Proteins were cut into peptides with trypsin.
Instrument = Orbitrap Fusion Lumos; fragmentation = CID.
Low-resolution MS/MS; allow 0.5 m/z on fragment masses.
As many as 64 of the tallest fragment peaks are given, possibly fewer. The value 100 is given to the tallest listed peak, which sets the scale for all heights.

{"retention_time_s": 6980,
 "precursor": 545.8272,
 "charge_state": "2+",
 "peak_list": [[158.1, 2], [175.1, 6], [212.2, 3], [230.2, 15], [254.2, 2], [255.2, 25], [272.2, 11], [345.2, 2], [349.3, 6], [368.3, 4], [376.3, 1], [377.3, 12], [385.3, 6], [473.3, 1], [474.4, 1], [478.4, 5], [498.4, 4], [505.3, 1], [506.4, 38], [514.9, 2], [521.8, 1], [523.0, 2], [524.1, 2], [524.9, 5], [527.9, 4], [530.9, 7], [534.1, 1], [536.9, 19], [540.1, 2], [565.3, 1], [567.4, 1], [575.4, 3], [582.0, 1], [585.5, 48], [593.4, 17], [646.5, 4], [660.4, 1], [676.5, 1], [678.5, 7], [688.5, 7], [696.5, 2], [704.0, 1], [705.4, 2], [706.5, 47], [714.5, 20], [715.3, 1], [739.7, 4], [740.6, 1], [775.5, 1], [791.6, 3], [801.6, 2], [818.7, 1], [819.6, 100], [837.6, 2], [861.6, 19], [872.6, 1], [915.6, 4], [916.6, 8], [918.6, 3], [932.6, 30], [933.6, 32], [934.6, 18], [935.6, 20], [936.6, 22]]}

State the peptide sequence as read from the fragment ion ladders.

The neutral mass calculated from the precursor m/z 545.8272 and charge 2+ is 1089.640 Da.

y fragments, read from the C-terminus, starting with one water and one proton (19.018):
y1 175.1: +156.1 = R
y2 272.2: +97.1 = P
y3 385.3: +113.1 = L/I
y4 498.4: +113.1 = L/I
y5 585.5: +87.1 = S
y6 714.5: +129.0 = E
Going from the last y ion to the whole peptide (MH+): 376.1 = F with the terminal +229.16

We read the b series from the N-terminus, starting from a proton (1.007):
b1 377.3: +376.3 = F with the terminal +229.16
b2 506.4: +129.1 = E
b3 593.4: +87.0 = S
b4 706.5: +113.1 = L/I
b5 819.6: +113.1 = L/I
b6 916.6: +97.0 = P
Subtracting water and the last b ion from MH+: 156.0 = R

With a calculated mass of 1089.639 Da, [+229.1629]-FESILPR is the matched peptide. Caveat: nothing in these steps tells L from I.

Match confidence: secure
Identified fragments: 819.6 [b5] | 585.5 [y5] | 706.5 [b4] | 506.4 [b2] | 255.2 [y2-NH3] | 714.5 [y6] | 536.9 [parent-H2O++] | 593.4 [b3] | 377.3 [b1] | 272.2 [y2] | 916.6 [b6] | 678.5 [a4] | 688.5 [b4-H2O] | 175.1 [y1] | 349.3 [a1] | 385.3 [y3] | 478.4 [a2] | 498.4 [y4] | 368.3 [y3-NH3] | 791.6 [a5] | 575.4 [b3-H2O] | 696.5 [y6-H2O] | 715.3 [y6 13C]